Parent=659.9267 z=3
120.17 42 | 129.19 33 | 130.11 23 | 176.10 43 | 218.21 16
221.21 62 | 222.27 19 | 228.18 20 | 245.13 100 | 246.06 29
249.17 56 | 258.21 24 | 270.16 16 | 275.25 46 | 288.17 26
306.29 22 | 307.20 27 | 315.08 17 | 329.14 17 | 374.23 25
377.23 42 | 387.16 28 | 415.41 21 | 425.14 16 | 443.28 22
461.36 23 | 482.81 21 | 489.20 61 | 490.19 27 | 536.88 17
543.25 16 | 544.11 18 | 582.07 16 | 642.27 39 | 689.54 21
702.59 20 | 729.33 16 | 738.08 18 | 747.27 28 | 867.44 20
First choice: FTGVASGSTGS[+79.9663]TGS[+79.9663]C[+57.0215]SVGAK 20%; or FTGVASGSTGST[+79.9663]GS[+79.9663]C[+57.0215]SVGAK 10%; or FTGVASGS[+79.9663]TGSTGS[+79.9663]C[+57.0215]SVGAK 10%; or FTGVAS[+79.9663]GSTGSTGS[+79.9663]C[+57.0215]SVGAK 10%; or anything else 50%
The fragments leave the site open.
Neutral mass: 1976.758 Da
Fragment annotation, taking the likeliest candidate: F immonium 120.17 | y(1)-H2O 129.19 | y(2) 218.21 | a(2) 221.21 | b(2) 249.17 | y(3)-NH3 258.21 | y(3) 275.25 | b(3)-H2O 288.17 | b(3) 306.29 | y(4) 374.23 | y(5)-H2O 443.28 | y(5) 461.36 | y(11)-H3PO4++ 536.88

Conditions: Species of origin: Homo sapiens. SFB-tagged bait transfected into HEK293T; streptavidin then S-protein tandem affinity purification; short in-gel trypsin digestion; C18 nanoLC (Xselect CSH, 100 min) on Orbitrap Fusion, top-10 DDA with HCD, ion-trap MS2. Conditions of this sample: strain: HEK293T; material: cell lysate, soluble fraction; genotype: overexpression of SFB-tagged TLK1 wild type; treatment: bait SFB-TLK1; time: 24 hours after transfection; medium: DMEM with 10% fetal bovine serum; extract: tandem affinity purification (streptavidin, S-protein). Data acquired on Orbitrap Fusion. The fragment scans are low resolution (about ±0.5 m/z).